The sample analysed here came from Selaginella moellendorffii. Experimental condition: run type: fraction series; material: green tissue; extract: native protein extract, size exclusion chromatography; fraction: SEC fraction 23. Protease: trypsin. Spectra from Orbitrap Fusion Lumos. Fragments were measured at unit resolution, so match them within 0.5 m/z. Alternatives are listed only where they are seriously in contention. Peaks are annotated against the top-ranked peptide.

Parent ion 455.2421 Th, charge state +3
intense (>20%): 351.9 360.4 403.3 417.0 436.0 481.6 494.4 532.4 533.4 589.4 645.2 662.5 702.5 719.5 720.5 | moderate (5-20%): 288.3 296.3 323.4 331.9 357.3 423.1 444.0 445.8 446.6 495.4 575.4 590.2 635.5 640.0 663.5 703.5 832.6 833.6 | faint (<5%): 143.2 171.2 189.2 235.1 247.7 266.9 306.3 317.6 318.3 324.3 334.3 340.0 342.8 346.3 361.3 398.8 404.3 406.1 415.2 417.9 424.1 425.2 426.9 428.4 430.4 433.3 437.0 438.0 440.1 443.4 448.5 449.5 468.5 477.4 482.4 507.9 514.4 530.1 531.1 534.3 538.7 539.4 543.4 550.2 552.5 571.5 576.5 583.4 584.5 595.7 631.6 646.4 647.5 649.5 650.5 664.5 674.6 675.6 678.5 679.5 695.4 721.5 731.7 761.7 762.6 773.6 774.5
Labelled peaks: {"288.3": "y2+", "296.3": "a2+ or b5++", "331.9": "b6++", "351.9": "y6++", "360.4": "b7++", "403.3": "y3+", "404.3": "y3+ iso1", "417.0": "b8++", "436.0": "y8++", "481.6": "b9++", "494.4": "b4+", "495.4": "b4+ iso1", "532.4": "y4+", "533.4": "y4+ iso1", "662.5": "b6+", "663.5": "b6+ iso1", "702.5": "y6+", "703.5": "y6+ iso1", "719.5": "b7+", "720.5": "b7+ iso1", "773.6": "y7+", "774.5": "y7+ iso1", "832.6": "b8+"}
Best match: HWVAPAGLEDLR
Reliability: almost certain
Calculated mass: 1362.7044 Da
Mass error: +0.0 ppm
Intensity explained: 63%
Cleavages seen: 7 of 11
Residues the ladder does not order: H1-A4, L11-R12